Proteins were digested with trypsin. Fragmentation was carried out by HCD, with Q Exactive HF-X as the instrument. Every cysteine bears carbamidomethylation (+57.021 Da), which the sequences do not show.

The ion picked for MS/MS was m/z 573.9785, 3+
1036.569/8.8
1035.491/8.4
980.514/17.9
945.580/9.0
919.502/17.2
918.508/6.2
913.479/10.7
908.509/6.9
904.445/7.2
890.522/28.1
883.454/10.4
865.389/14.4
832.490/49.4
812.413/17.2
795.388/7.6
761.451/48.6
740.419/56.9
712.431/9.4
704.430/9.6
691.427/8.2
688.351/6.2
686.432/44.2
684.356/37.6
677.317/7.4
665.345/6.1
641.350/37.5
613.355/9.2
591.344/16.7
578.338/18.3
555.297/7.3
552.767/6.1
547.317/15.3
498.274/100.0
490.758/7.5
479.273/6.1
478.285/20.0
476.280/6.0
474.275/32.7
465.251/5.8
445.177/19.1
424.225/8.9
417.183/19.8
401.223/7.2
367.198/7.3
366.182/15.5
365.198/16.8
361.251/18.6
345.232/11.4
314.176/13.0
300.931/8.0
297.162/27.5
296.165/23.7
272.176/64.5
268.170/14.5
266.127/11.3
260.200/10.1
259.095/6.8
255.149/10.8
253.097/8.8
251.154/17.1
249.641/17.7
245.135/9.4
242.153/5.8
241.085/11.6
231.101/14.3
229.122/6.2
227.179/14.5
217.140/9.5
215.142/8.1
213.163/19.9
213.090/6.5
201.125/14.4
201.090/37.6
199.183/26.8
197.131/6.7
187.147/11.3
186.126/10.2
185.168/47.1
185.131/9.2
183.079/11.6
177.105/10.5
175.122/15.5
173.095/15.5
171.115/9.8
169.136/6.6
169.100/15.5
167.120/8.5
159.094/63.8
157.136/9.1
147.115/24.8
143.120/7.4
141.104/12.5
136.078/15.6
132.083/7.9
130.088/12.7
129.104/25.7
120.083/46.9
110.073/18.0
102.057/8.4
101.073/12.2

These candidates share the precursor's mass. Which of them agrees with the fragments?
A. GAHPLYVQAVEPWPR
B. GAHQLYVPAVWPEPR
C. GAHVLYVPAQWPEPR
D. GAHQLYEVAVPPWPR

Option C.

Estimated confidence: very high
Peak assignments: a2 = 101.07; imm(E) = 102.06; imm(H) = 110.07; imm(Y) = 136.08; imm(W) = 159.09; y1 = 175.12; y4++ = 249.64; y2-NH3 = 255.15; b3 = 266.13; int. VPA = 268.17; y2 = 272.18; int. PAQ = 297.16; b4 = 365.20; y3 = 401.22; b5 = 478.29; y8++ = 490.76; y4 = 498.27; a6 = 613.36; b6 = 641.35; y5 = 684.36; b7 = 740.42; y6-NH3 = 795.39; y6 = 812.41; y7 = 883.45; b9 = 908.51; y8 = 980.51; b10 = 1036.57
Probable co-eluting peptide: EAIAGLTETLK, 2+, precursor 573.34. Ions: y1 = 147.12; b2 = 201.09; y2 = 260.20; b3 = 314.18; y3 = 361.25; y5 = 591.34; y6 = 704.43; y7 = 761.45; y8 = 832.49; y9 = 945.58